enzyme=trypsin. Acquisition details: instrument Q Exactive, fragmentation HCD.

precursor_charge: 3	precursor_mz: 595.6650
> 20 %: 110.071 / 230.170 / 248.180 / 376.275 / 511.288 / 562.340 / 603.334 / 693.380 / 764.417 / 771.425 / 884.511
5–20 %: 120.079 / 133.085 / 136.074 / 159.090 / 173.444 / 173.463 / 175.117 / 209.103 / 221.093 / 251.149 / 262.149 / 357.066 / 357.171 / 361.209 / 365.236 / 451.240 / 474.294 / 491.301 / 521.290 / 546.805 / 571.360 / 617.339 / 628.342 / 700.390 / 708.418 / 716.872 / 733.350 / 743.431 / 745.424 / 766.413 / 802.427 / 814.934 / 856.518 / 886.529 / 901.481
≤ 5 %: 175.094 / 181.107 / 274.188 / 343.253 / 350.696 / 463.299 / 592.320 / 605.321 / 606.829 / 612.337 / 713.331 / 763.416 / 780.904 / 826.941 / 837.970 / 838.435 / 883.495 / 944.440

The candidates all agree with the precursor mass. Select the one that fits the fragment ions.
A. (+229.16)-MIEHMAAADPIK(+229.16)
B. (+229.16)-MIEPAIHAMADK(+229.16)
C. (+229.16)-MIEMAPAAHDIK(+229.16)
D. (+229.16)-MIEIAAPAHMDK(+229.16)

Result: B, (+229.16)-MIEPAIHAMADK(+229.16). Matched b and y fragment ions: 4 for A, 15 for B, 4 for C and 5 for D.

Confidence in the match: confident
Assigned peaks: 376.275 = y(1), 491.301 = y(2), 562.340 = y(3), 693.380 = y(4), 764.417 = y(5), 901.481 = y(6), 451.240 = y(6)++, 361.209 = b(1), 474.294 = b(2), 603.334 = b(3), 700.390 = b(4), 771.425 = b(5), 884.511 = b(6), 511.288 = b(7)++, 546.805 = b(8)++, 743.431 = a(5), 856.518 = a(6), 181.107 = internal HA-CO, 209.103 = internal HA, 251.149 = internal IH, 110.071 = H immonium, 230.170 = cleaved tag